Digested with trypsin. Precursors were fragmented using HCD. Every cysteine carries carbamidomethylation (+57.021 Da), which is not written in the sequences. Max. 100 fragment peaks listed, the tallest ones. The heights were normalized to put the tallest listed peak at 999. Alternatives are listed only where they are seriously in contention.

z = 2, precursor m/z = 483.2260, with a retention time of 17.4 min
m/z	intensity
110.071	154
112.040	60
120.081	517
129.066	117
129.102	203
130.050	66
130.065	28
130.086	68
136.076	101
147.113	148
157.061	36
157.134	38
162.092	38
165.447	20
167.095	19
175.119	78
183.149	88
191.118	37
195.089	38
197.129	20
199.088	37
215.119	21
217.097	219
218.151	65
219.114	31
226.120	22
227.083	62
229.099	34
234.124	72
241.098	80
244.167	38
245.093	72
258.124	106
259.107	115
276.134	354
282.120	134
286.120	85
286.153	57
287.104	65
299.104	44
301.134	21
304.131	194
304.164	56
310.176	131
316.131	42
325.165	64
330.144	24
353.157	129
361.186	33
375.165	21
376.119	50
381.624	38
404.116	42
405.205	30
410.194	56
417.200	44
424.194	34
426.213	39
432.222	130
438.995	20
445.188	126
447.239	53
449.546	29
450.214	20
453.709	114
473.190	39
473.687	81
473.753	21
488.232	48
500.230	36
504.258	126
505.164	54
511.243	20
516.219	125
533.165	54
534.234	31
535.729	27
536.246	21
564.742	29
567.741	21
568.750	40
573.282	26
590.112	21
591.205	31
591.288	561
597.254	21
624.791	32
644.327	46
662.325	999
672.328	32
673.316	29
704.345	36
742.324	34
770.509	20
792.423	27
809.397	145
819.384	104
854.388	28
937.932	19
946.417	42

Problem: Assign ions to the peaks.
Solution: 662.325 is y6, 591.288 is y5, 120.081 is immonium F, 276.134 is a2, 129.102 is y1-H2O, 304.131 is b2, 110.071 is immonium H, 147.113 is y1, 809.397 is y7, 282.120 is internal SGH, 310.176 is y2, 353.157 is internal ASGH, 504.258 is y4, 129.066 is a1, 136.076 is immonium Y, 286.120 is b2-H2O, 130.086 is y1-NH3, 287.104 is b2-NH3, 447.239 is y3, 644.327 is y6-H2O, 195.089 is internal GH, 191.118 is internal FA-CO, 157.061 is b1, 219.114 is internal FA, 405.205 is y7²⁺, 573.282 is y5-H2O, 375.165 is b3, 167.095 is internal GH-CO

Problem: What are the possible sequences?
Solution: (+42.01)-NFASGHYK (99%)

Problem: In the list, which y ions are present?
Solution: y1, y2, y3, y4, y5, y6 and y7.

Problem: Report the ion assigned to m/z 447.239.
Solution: m/z 447.239 is assigned as y3, that is, the last 3 residues (HYK), charge 1+.

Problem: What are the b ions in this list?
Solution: b1, b2 and b3.

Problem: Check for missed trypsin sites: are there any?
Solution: Count: 0.